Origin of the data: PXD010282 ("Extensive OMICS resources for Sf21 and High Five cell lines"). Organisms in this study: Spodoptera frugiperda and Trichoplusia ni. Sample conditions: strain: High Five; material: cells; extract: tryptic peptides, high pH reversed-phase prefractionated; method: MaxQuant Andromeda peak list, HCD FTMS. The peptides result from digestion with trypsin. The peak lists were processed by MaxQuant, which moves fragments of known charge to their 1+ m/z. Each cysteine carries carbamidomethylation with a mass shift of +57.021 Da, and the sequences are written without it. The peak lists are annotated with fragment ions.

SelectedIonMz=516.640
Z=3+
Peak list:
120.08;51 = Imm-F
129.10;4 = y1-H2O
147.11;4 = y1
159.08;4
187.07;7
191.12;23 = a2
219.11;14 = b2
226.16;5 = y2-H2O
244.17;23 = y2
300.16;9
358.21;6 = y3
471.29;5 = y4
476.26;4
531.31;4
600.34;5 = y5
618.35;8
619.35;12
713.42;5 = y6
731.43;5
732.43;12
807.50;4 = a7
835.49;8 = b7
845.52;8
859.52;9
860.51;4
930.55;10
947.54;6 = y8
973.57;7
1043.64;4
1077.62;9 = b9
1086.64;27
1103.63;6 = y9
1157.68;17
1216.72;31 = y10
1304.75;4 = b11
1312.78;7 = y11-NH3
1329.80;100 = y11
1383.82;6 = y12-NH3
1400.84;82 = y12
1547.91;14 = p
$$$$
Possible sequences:
- FALLRPHLEINPK | 99%
Formula: C73H118N20O17 | Calculated mass: 1546.8984 Da | Share of listed intensity explained: 74% | Bond coverage: 11 of 12 | Source protein: Heat shock protein 75 kDa, mitochondrial (LOC113508241, A0A7E5X1F1) | Species: Trichoplusia ni | Measured neutral mass: 1546.898 Da | Order taken from the database: P6-H7